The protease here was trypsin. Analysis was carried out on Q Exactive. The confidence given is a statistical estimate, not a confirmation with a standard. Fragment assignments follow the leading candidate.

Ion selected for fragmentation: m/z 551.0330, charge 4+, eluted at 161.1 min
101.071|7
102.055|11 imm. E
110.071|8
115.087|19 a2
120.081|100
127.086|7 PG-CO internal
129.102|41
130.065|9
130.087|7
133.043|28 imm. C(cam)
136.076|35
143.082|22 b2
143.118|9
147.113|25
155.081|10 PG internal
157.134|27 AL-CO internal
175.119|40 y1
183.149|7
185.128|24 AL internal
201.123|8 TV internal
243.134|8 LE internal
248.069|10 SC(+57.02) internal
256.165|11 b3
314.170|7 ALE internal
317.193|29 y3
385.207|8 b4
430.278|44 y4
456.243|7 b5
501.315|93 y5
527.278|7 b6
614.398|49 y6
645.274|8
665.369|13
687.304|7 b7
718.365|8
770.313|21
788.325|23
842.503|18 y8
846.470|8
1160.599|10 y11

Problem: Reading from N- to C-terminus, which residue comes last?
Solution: R = arginine.

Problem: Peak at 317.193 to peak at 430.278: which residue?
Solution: Subtraction gives 113.085, which matches the residue mass of leucine or isoleucine (L/I) (113.084).

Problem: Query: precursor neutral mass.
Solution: That works out to 2200.103 Da: (m/z − 1.00728) × 4.

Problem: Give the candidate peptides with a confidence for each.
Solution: AALEAAC(+57.02)PGTVSC(+57.02)ADILALAAR - 0.99

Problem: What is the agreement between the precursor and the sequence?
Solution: Compared with the calculated m/z (551.0318), the error amounts to +2.2 ppm.

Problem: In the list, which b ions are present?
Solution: b2, b3, b4, b5, b6 and b7.